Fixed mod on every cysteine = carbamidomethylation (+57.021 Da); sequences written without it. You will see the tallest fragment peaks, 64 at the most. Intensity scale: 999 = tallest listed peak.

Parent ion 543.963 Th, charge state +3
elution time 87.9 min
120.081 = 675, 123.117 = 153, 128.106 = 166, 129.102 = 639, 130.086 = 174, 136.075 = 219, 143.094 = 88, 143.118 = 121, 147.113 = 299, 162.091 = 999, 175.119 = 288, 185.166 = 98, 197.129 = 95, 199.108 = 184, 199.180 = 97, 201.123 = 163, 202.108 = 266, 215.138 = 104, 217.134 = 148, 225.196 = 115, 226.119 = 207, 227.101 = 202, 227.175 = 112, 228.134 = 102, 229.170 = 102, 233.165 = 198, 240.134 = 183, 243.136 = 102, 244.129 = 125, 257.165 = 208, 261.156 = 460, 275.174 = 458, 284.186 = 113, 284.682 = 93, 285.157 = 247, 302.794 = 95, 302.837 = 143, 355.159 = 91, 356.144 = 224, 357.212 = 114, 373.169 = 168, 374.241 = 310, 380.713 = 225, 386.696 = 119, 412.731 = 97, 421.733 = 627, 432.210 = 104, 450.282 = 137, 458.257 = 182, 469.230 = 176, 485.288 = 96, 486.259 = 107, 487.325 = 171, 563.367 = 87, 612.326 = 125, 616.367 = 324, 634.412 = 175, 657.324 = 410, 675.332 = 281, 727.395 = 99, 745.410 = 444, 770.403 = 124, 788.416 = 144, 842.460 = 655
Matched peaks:
- 147.113: y1 +K
- 261.156: y2 +N
- 374.241: y3 +L
- 487.325: y4 +I
- 616.367: y5 +E
- 745.410: y6 +E
- 842.460: y7 +P
- 421.733: y7^2
- 432.210: b3 +(ac)-FLE
- 675.332: b5 +KD
- 788.416: b6 +I
- 129.102: y1-H2O
- 130.086: y1-NH3
- 244.129: y2-NH3
- 357.212: y3-NH3
- 727.395: y6-H2O
- 412.731: y7-H2O^2
- 285.157: b2-H2O
- 657.324: b5-H2O
- 770.403: b6-H2O
- 162.091: a1
- 275.174: a2
- 199.108: PE-CO internal
- 199.180: IL-CO internal
- 215.138: LE-CO internal
- 227.101: PE internal
- 227.175: IL internal
- 228.134: LN internal
- 243.136: LE internal
- 355.159: EKD-H2O internal
- 356.144: PEE internal
- 373.169: EKD internal
- 469.230: IPEE internal
- 486.259: LEKD internal
- 120.081: Imm-F
Ranked matches: {"(ac)-FLEKDIPEEILNK": 0.85}
Molecular formula: C75H120N16O24; Calculated mass: 1628.8661 Da; Bonds covered: 9 of 12; Source protein: Sulfotransferase 1 family member D1 (Sult1d1, Q3UZZ6); Position in protein: 210-222; Taxon: Mus musculus; Measured neutral mass: 1628.867 Da

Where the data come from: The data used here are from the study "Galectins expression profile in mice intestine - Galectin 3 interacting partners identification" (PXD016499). The sample is from Mus musculus. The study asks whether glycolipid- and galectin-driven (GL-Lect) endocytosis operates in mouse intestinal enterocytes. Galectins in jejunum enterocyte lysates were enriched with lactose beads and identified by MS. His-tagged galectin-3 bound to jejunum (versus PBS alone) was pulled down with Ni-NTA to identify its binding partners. Conditions of this sample: strain: C57BL/6; material: jejunum enterocytes. enzyme=trypsin. Which fragmentation method? HCD.